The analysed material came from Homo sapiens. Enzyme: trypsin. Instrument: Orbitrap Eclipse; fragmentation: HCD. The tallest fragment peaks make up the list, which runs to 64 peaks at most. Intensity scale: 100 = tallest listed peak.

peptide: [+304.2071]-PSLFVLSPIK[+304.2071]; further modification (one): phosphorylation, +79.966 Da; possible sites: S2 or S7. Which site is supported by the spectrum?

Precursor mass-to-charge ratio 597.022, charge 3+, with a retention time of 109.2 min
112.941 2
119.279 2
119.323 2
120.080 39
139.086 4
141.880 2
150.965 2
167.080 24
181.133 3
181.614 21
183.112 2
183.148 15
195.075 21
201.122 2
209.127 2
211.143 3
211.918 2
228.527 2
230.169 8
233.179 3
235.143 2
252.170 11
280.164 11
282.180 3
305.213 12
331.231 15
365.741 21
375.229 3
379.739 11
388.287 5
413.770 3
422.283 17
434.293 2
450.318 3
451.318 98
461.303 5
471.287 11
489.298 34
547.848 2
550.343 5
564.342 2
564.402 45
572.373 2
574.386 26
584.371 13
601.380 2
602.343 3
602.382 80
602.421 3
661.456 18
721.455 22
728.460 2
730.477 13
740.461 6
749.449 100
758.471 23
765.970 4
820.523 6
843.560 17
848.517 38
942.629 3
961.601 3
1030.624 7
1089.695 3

Supporting ion data: b2 at 489.298, b4 at 749.449 and b5 at 848.517. Fit: S7, not S2. The peptide is [+304.2071]-PSLFVLS[+79.9663]PIK[+304.2071]; the site is S7.

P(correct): 99%
What each peak is: {"749.45": "b4", "451.32": "y1", "602.38": "b3", "564.40": "y2", "120.08": "F immonium", "848.52": "b5", "489.30": "b2", "574.39": "a3", "721.46": "a4", "365.74": "y4-H3PO4++", "661.46": "y3", "843.56": "y5-H3PO4", "422.28": "y5-H3PO4++", "183.15": "PI-CO internal", "331.23": "y3++", "730.48": "y4-H3PO4", "584.37": "b3-H2O", "305.21": "whole tag", "471.29": "b2-H2O", "1030.62": "b7-H3PO4", "820.52": "a5", "461.30": "a2", "961.60": "b6", "211.14": "PI internal", "942.63": "y6-H3PO4", "1089.70": "y7-H3PO4", "201.12": "SL internal", "434.29": "y1-NH3", "183.11": "SL-H2O internal"}